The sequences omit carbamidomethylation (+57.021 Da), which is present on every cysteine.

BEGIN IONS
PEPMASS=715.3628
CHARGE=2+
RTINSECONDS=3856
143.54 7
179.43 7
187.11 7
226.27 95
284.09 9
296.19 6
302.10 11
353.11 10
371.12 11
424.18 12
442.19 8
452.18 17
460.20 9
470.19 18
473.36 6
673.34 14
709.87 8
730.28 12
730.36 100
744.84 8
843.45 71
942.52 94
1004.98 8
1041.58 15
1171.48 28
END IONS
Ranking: {"EGDSVVIGQCRPL": 0.90}
Modifications: only the fixed ones | Formula: C59H100N18O21S | Share of listed intensity explained: 59% | Bonds covered: 6 of 12 | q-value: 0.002 | Organism: Chlamydomonas reinhardtii | Precursor neutral mass: 1428.711 Da | Termini: one end was not made by the enzyme
Fragment annotation:
187.11  internal SV
284.09  b3-H2O
302.10  b3
371.12  b4-H2O
470.19  b5-H2O
673.34  y5
730.36  y6
843.45  y7
942.52  y8
1041.58  y9

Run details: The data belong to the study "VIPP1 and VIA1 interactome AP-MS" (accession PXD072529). Species in the dataset: Synechocystis sp. PCC 6803 and Chlamydomonas reinhardtii. Sample conditions: extract: co-immunoprecipitation eluate, in-gel trypsin digest. Proteolysis was carried out with trypsin. Spectra were acquired by HCD fragmentation.